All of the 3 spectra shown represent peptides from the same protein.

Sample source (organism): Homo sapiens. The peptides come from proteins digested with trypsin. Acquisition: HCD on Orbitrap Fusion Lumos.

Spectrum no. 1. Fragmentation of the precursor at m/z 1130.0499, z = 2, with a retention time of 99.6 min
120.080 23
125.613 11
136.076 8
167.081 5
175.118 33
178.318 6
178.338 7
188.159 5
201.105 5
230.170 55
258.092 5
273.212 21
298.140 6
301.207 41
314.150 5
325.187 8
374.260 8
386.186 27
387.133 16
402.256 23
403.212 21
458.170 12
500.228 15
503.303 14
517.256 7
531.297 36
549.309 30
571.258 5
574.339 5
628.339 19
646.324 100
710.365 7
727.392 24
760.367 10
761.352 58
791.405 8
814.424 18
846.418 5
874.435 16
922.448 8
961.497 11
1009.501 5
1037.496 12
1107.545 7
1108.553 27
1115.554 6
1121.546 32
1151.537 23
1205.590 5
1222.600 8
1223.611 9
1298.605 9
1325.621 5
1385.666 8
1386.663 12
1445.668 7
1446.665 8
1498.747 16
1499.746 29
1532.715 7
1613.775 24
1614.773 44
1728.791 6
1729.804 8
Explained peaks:
  175.12 y1
  403.21 y3
  517.26 y4
  727.39 y6
  814.42 y7
  961.50 y8
  1108.55 y9
  1222.60 y10
  1385.67 y11
  1498.75 y12
  1613.78 y13
  1728.79 y14
  301.21 b1
  402.26 b2
  531.30 b3
  646.32 b4
  761.35 b5
  874.44 b6
  1037.50 b7
  1151.54 b8
  1298.61 b9
  1445.67 b10
  1532.72 b11
  386.19 y3-NH3
  500.23 y4-NH3
  710.37 y6-NH3
  1205.59 y10-NH3
  273.21 a1
  374.26 a2
  503.30 a3
  1009.50 a7
  1121.55 precursor-NH3^2
  325.19 internal PLN
  120.08 F immonium
  136.08 Y immonium
  230.17 cleaved tag
  1223.61 y10 iso1
  1386.66 y11 iso1
  1446.67 b10 iso1
  1614.77 y13 iso1
  1729.80 y14 iso1
Best match: (+229.16)-ATEN(+0.98)DIYNFFSPLNPMR - very high, 99%

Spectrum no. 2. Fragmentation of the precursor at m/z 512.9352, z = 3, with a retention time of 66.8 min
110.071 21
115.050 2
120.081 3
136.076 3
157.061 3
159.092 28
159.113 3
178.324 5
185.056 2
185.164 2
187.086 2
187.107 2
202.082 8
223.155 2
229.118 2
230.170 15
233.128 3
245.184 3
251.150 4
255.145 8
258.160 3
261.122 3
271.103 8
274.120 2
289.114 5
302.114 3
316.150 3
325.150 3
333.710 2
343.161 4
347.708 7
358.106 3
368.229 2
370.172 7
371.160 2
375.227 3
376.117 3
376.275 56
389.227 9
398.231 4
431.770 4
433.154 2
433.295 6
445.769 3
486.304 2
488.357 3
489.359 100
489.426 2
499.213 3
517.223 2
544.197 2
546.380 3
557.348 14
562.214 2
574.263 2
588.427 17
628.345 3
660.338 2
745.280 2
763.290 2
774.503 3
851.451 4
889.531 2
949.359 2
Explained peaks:
  376.28 y1
  489.36 y2
  245.18 y2^2
  588.43 y3
  774.50 y4
  889.53 y5
  202.08 b2
  289.11 b3
  517.22 b5
  763.29 b7
  949.36 b8
  185.06 b2-NH3
  271.10 b3-H2O
  370.17 b4-H2O
  371.16 b4-NH3
  499.21 b5-H2O
  745.28 b7-H2O
  261.12 a3
  159.11 internal SV-CO
  187.11 internal SV
  229.12 internal VE
  274.12 internal DW-CO
  302.11 internal DW
  316.15 internal SVE
  358.11 internal EMD-H2O
  376.12 internal EMD
  433.15 internal MDW
  159.09 W immonium
  230.17 cleaved tag
Best match: SNSVEMDWVLK(+229.16) - very high, 99%

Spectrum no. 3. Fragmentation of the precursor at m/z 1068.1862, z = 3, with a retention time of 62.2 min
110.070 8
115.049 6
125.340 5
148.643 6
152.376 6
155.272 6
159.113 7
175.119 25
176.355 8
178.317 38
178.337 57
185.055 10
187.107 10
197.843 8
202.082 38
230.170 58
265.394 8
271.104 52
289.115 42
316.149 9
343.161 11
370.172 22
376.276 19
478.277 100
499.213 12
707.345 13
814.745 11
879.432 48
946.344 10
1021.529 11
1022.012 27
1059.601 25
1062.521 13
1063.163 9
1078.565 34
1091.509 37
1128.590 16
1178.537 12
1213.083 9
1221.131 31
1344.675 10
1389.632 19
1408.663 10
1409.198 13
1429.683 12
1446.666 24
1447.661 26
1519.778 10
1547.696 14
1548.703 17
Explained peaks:
  175.12 y1
  478.28 y4
  707.35 y6
  879.43 y8
  1091.51 y10
  1178.54 y11
  1389.63 y13
  1446.67 y14
  1547.70 y15
  1021.53 y17^2
  202.08 b2
  289.12 b3
  1213.08 b20^2
  185.06 b2-NH3
  271.10 b3-H2O
  370.17 b4-H2O
  499.21 b5-H2O
  1062.52 precursor-NH3^3
  159.11 internal SV-CO
  187.11 internal SV
  316.15 internal SVE
  110.07 H immonium
  230.17 cleaved tag
  1447.66 y14 iso1
  1548.70 y15 iso1
Best match: SNSVEMDWVLK(+229.16)HTGPNSPDTANDGFVR - very high, 99%

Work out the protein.
Heterogeneous nuclear ribonucleoprotein H2 (HNRNPH2, P55795).

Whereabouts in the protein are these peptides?
SNSVEMDWVLK (88-98), SNSVEMDWVLKHTGPNSPDTANDGFVR (88-114), ATENDIYNFFSPLNPMR (300-316).

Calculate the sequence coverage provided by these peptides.
Sequence coverage: 44/449 residues, 10%.